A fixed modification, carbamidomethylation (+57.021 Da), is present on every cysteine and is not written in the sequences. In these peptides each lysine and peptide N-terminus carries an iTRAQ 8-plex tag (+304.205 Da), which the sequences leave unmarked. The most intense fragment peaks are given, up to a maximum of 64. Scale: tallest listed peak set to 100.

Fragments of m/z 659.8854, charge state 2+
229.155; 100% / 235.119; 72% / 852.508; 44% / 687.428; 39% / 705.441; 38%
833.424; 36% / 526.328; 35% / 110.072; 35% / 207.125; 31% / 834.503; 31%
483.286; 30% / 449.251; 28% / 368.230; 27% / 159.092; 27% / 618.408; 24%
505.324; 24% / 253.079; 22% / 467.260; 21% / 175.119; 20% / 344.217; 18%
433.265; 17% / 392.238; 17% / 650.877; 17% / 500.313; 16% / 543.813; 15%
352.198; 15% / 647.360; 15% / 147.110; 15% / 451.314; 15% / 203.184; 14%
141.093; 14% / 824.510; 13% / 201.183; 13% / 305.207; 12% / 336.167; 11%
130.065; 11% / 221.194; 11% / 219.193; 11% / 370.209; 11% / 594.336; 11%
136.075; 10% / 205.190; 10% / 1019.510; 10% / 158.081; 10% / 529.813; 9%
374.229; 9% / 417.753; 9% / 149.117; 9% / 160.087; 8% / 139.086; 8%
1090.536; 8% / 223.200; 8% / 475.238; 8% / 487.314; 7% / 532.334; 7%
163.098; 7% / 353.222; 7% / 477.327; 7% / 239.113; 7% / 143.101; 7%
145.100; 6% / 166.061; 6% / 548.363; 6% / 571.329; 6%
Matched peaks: y3 +HTL = 370.209 | y4 +P = 467.260 | b1 +S = 392.238 | b2 +L = 505.324 | b3 +I = 618.408 | b4 +S = 705.441 | b5 +F = 852.508 | b7++ +PH = 543.813 | b8++ +T = 594.336 | y3-H2O = 352.198 | y4-H2O = 449.251 | b2-H2O = 487.314 | b4-H2O = 687.428 | b5-H2O = 834.503 | a2 = 477.327 | a5 = 824.510 | precursor-H2O++ = 650.877 | PHT internal = 336.167 | immonium H = 110.072
Match: SLISFPHTL
Probability: 99%
Runners-up: nothing close
Elemental formula: C55[13C]7H99N14[15N]O16 | Mass error: -2.8 ppm | Intensity explained: 35% | Bond coverage: 8 of 8 | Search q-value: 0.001 | Source protein: Uncharacterized protein (C7M84_009190, A0A423T7K2) | Position in protein: 84-92 | Taxon: Penaeus vannamei | Termini: one end was not made by the enzyme | Stretches of unproven order: none

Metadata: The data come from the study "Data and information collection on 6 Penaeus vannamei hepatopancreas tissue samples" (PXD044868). Sample source (organism): Penaeus vannamei. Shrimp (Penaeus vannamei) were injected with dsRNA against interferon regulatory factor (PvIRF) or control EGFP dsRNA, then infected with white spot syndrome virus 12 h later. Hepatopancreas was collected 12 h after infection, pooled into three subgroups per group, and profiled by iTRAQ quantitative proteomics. The proteins had been digested by trypsin. For these measurements the instrument was Q Exactive HF.